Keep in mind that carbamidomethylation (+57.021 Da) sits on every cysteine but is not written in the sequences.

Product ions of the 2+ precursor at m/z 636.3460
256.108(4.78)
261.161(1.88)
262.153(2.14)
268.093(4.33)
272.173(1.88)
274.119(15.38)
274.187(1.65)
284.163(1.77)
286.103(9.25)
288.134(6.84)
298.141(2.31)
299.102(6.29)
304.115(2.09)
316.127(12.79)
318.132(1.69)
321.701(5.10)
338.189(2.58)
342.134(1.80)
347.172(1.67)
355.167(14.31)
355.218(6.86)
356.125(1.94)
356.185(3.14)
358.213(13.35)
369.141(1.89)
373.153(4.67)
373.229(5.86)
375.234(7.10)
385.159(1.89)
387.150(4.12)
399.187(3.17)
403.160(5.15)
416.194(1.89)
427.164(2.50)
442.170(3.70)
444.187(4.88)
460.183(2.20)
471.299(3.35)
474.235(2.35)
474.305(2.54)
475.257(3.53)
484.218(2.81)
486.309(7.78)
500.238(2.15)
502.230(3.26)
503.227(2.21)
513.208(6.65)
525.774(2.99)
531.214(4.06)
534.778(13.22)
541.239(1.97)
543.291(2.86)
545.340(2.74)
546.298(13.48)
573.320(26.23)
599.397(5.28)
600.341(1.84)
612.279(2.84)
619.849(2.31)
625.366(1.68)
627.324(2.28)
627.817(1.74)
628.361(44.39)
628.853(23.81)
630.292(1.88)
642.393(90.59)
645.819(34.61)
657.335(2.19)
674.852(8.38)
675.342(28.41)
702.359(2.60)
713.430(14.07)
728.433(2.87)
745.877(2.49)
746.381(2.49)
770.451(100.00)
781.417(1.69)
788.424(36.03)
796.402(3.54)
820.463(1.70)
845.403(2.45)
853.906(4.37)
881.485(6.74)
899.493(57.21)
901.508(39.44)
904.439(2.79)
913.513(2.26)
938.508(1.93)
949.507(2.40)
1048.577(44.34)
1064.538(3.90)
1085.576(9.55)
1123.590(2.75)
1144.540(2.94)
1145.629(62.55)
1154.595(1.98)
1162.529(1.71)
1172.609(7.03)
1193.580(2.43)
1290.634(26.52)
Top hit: VSWEGAPAVTVR
Probability correct: 90%
Chemical formula: C57H90N16O17
Matched intensity: 38%
Bonds covered: 10 of 11
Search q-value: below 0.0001
Order not fixed by the main ion series: V11-R12
Matched peaks: y2+ 274.187, y6++ 321.701, y3-NH3+ 358.213, internal WEG 373.153, y3+ 375.234, internal SWE 403.160, internal WEGA 444.187, internal SWEG 460.183, a4+ 474.235, y4+ 474.305, b4-H2O+ 484.218, b4+ 502.230, y10-NH3++ 534.778, b5-H2O+ 541.239, y10++ 543.291, y5+ 545.340, b6-H2O+ 612.279, y6-NH3+ 625.366, b6+ 630.292, y6+ 642.393, y7+ 713.430, y8+ 770.451, y9-H2O+ 881.485, y9+ 899.493, y10+ 1085.576, y11-H2O+ 1154.595, y11+ 1172.609
Likely also present: VTDTSIPEDEAFRAVEK (3+), giving y7+ 820.463, y8+ 949.507, y9+ 1064.538, y10+ 1193.580, y11+ 1290.634

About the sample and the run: The sample was obtained from Myxococcus xanthus. Sample conditions: material: cells; treatment: biotin 100 µM and cephalexin 35 µg/ml; time: 4 h; medium: 1% CTT liquid medium; extract: streptavidin enrichment of biotinylated proteins, on-bead tryptic digest. Protease: trypsin. Fragment spectra were generated by HCD and measured on Orbitrap Exploris 480.